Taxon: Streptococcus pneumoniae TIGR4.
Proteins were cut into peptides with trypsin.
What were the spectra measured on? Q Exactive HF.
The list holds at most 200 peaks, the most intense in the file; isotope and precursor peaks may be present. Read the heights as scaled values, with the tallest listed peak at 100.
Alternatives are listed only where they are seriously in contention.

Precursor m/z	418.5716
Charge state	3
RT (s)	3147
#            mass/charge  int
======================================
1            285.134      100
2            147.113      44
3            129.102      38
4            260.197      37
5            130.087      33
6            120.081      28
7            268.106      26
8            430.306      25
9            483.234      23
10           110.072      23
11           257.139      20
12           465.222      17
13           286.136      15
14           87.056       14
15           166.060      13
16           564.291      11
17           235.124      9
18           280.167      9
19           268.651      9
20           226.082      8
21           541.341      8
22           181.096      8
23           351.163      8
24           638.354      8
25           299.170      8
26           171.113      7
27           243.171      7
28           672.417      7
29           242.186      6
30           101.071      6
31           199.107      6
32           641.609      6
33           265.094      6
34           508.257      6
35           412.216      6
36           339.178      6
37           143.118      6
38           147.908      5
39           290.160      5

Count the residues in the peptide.
Residues: 11.

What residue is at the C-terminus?
The residue is lysine (K).

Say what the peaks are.
y1 = 147.11, y2 = 260.20, y4 = 430.31, b2 = 285.13, b4 = 483.23, y1-H2O = 129.10, y1-NH3 = 130.09, y2-H2O = 242.19, y2-NH3 = 243.17, y5-NH3 = 541.34, b4-H2O = 465.22, b5-H2O = 564.29, a2 = 257.14, internal GI-CO = 143.12, internal GI = 171.11, internal PT-H2O = 181.10, internal PT = 199.11, internal QGI = 299.17, immonium N = 87.06, immonium Q = 101.07, immonium H = 110.07, immonium F = 120.08, b2 isotope = 286.14

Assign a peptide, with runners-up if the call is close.
FHPTVNQGILK, secure